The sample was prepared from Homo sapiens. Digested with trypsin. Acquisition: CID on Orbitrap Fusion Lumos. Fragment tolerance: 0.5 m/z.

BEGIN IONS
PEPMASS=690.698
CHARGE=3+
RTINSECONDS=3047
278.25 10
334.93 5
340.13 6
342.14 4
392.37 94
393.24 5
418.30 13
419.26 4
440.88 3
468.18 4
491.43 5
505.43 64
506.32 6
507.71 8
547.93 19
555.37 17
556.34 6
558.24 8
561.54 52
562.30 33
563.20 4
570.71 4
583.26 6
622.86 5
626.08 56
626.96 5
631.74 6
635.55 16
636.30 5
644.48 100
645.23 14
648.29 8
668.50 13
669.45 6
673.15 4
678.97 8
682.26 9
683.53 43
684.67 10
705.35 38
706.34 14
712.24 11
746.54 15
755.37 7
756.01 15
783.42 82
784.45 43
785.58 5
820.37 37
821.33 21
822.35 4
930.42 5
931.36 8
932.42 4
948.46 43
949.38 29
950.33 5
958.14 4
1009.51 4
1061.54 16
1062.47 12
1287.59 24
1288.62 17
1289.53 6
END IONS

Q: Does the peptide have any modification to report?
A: Yes. Modification entry: a TMTpro tag on the N-terminus.

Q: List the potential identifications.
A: [TMTpro]-IHIDPEIQDGSPTTSR (secure)

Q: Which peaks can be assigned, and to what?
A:
m/z 278.25: b2++
m/z 334.93: b3++
m/z 392.37: b4++
m/z 418.30: b1
m/z 419.26: b1 iso1
m/z 440.88: b5++
m/z 505.43: b6++
m/z 555.37: b2
m/z 556.34: b2 iso1
m/z 626.08: b8++
m/z 635.55: y12-H2O++
m/z 644.48: y12++
m/z 648.29: y6
m/z 668.50: b3
m/z 669.45: b3 iso1
m/z 683.53: b9++
m/z 705.35: y7
m/z 706.34: y7 iso1
m/z 712.24: b10++
m/z 746.54: b11-H2O++
m/z 755.37: b11++
m/z 783.42: b4
m/z 784.45: b4 iso1
m/z 820.37: y8
m/z 821.33: y8 iso1
m/z 930.42: y9-H2O
m/z 948.46: y9 or b15++
m/z 1009.51: b6
m/z 1061.54: y10
m/z 1062.47: y10 iso1
m/z 1287.59: y12
m/z 1288.62: y12 iso1

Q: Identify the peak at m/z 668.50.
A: You are looking at b3 at m/z 668.50, which corresponds to the first 3 residues (IHI), charge 1+.